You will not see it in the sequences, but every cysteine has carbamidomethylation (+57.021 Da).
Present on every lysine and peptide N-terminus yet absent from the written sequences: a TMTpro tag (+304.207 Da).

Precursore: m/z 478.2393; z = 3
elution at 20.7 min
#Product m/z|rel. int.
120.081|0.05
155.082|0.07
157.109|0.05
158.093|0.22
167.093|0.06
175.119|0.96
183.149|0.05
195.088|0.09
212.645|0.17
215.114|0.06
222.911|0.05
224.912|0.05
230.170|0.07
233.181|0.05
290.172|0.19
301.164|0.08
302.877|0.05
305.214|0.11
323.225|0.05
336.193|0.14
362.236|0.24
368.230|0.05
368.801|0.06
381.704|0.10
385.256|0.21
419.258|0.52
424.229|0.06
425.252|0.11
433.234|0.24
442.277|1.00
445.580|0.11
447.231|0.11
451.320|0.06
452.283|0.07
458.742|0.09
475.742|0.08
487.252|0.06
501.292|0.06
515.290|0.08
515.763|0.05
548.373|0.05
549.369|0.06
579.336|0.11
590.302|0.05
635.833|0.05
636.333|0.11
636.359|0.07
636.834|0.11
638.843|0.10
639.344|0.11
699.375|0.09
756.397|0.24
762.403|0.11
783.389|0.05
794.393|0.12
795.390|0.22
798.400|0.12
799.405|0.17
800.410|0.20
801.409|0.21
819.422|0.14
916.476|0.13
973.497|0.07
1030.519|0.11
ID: GGPGS[+79.9663]GGHGPLR
Confidence: 0.99
Modifications: phosphorylation on S5; Explained intensity: 61%; Cleavages seen: 7 of 11; Species: Mus musculus; Order taken from the database: P3-G6, P10-L11
Marked peaks: y1 (175.12); y3 (385.26); y4 (442.28); y5 (579.34); y5++ (290.17); y6 (636.36); b1 (362.24); b2 (419.26); y1-H2O (157.11); y1-NH3 (158.09); y3-NH3 (368.23); y4-NH3 (425.25); y8-H3PO4 (762.40); y8-H3PO4++ (381.70); y9-H3PO4 (819.42); y10-H3PO4 (916.48); y10-H3PO4++ (458.74); y11-H3PO4 (973.50); y11-H3PO4++ (487.25); b6-H3PO4 (699.38); b7-H3PO4 (756.40); b8-H3PO4++ (447.23); b9-H3PO4++ (475.74); parent-H3PO4+++ (445.58); internal-GP (155.08); internal-GH-CO (167.09); internal-GH (195.09); tag ion (305.21)

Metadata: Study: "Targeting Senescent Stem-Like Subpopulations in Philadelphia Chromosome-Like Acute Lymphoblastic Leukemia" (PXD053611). The sample material stems from Mus musculus. Recorded for this sample: run type: fraction series; material: leukemia cells from xenograft; health: CRLF2-rearranged Ph-like B-cell acute lymphoblastic leukemia; treatment: ruxolitinib in vivo; extract: TiO2 phosphopeptide enrichment; mixed channels: ruxolitinib 0, 3, 7, 28, 56 days in two xenograft models; fraction: 18. Proteolysis: trypsin. Instrument used: Q Exactive HF. Fragmentation used: HCD.